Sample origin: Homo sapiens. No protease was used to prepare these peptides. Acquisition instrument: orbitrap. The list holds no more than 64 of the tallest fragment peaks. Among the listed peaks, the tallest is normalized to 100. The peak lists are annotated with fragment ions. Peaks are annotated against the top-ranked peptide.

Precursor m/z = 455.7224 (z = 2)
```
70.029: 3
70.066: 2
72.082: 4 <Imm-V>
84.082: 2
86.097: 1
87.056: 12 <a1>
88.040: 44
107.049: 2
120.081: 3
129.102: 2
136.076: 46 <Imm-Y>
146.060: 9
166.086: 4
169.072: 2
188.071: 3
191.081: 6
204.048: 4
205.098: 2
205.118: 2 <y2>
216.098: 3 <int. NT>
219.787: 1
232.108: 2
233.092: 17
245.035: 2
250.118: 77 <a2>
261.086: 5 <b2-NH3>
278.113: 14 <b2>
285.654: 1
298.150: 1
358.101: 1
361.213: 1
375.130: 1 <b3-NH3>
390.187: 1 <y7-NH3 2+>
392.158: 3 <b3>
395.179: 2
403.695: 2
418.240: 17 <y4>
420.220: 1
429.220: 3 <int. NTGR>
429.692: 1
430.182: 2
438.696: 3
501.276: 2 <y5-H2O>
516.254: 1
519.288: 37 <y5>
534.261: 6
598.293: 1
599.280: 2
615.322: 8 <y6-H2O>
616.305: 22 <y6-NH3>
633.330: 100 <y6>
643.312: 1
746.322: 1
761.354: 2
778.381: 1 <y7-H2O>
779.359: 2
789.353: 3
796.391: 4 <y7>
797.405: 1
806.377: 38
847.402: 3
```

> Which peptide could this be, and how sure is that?
NYNTGRSV
Reliability: near certain, 99%

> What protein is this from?
Cytosolic carboxypeptidase-like protein 5 (AGBL5, Q8NDL9), residues 518 to 525.

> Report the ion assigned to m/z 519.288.
The signal at m/z 519.288 is annotated y5: the last 5 residues (TGRSV), charge 1+.

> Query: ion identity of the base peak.
Identity of m/z 633.330: y6 - the last 6 residues (NTGRSV), charge 1+.